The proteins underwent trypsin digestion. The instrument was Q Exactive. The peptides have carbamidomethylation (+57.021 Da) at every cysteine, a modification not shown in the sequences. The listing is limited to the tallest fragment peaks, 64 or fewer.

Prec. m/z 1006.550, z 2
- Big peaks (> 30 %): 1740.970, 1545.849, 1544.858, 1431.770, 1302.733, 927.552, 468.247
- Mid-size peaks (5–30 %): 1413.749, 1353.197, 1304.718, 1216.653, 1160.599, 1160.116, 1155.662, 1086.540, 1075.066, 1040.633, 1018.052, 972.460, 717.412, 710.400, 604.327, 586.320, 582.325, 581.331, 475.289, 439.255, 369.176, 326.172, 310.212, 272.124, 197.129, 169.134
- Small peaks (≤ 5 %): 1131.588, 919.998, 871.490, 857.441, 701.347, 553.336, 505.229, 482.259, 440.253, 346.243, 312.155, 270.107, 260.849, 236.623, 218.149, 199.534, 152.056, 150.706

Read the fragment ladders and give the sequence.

With a charge of 2+, the precursor at m/z 1006.550 amounts to 2011.085 Da as a neutral molecule.

Beginning at water plus a proton (19.018), read the y ions from the C-terminus:
y2 218.149: +199.131 = a gap (could be A + K, in either order)
y3 346.243: +128.094 = K
y4 475.289: +129.046 = E
y5 604.327: +129.038 = E
y6 717.412: +113.085 = L/I
y8 927.552: +210.140 = a gap (could be L/I + P, in either order)
y9 1040.633: +113.081 = L/I
y10 1155.662: +115.029 = D
y11 1302.733: +147.071 = F
y12 1431.770: +129.037 = E
y13 1544.858: +113.088 = L/I
y15 1740.970: +196.112 = a gap (could be P + V, in either order)
Last y ion to MH+: 271.12 = a gap (could be D + R, in either order)

b ladder, starting at 1.007 for a proton, read from the N-terminus:
b ion 272.124: +271.117 = a gap (could be D + R, in either order)
b ion 369.176: +97.052 = P
b ion 468.247: +99.071 = V
b ion 581.331: +113.084 = L/I
b ion 857.441: +276.110 = a gap (could be E + F, in either order)
b ion 972.460: +115.019 = D

Combined: [271.117 Da]PVLEFDL[210.140 Da]LEEK[199.131 Da]. These steps give only the mass of each gap. Each L may be isoleucine.

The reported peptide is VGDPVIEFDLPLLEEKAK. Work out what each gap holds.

271.117 Da is VGD, whose residues add up to 271.117.
210.140 Da is PL, whose residues add up to 210.137.
199.131 Da is AK, whose residues add up to 199.132.
Whole peptide: calculated 2011.088 Da, measured 2011.085.

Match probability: 0.99
Assigned peaks: 169.134 (internal-PV-CO), 197.129 (internal-PV), 218.149 (y2), 270.107 (internal-GDP), 272.124 (b3), 310.212 (internal-PVI), 312.155 (internal-DPV), 326.172 (internal-DLP), 346.243 (y3), 369.176 (b4), 439.255 (internal-PVIE), 440.253 (a5), 468.247 (b5), 475.289 (y4), 505.229 (internal-IEFD), 553.336 (a6), 581.331 (b6), 586.320 (y5-H2O), 604.327 (y5), 701.347 (internal-PVIEFD), 717.412 (y6), 857.441 (b8), 919.998 (y16-NH3++), 927.552 (y8), 972.460 (b9), 1040.633 (y9), 1155.662 (y10), 1302.733 (y11), 1413.749 (y12-H2O), 1431.770 (y12), 1544.858 (y13), 1545.849 (y13 M+1), 1740.970 (y15)